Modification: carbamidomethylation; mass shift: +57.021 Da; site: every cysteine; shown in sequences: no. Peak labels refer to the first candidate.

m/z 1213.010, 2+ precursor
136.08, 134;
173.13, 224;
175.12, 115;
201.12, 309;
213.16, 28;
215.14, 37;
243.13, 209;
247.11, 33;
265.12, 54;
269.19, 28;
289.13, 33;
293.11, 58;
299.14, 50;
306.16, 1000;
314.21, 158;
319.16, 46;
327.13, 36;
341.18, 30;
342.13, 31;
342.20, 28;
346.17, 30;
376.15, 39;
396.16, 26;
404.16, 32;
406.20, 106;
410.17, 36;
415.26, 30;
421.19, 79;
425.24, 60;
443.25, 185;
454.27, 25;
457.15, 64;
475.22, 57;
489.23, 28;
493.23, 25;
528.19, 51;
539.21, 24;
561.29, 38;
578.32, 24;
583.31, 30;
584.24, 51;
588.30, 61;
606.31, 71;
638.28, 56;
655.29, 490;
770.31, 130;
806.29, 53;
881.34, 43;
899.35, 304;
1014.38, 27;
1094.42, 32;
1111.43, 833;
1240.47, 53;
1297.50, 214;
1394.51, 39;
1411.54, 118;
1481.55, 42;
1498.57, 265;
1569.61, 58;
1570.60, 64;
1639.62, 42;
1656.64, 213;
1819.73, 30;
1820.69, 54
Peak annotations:
175.12 y1
306.16 y2
421.19 y3
655.29 y5
770.31 y6
899.35 y7
1014.38 y8
1111.43 y9
1240.47 y10
1297.50 y11
1411.54 y12
1498.57 y13
1569.61 y14
1656.64 y15
201.12 b2
314.21 b3
443.25 b4
606.31 b5
289.13 y2-17
404.16 y3-17
881.34 y7-18
1394.51 y12-17
1481.55 y13-17
1639.62 y15-17
425.24 b4-18
588.30 b5-18
173.13 a2
415.26 a4
213.16 internal-VI
215.14 internal-IE-28
243.13 internal-IE
265.12 internal-EY-28
293.11 internal-EY
299.14 internal-YY-28
327.13 internal-YY
342.13 internal-EPD
342.20 internal-VIE
406.20 internal-IEY
457.15 internal-PDED
528.19 internal-PDEDA
136.08 Imm-Y
1570.60 y14 isotope
Rank 1: TVIEYYSASNGEPDEDAYDMR (very high)
Modifications: none; Elemental formula: C103H149N25O41S; Monoisotopic mass: 2424.0064 Da; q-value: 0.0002; Precursor neutral mass: 2424.005 Da; Residues whose order the peaks leave open: T1-V2, A17-Y18

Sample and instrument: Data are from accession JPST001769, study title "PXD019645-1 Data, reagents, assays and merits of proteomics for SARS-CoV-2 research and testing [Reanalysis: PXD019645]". Peptides were generated by digestion with trypsin. MS used: Orbitrap Fusion Lumos.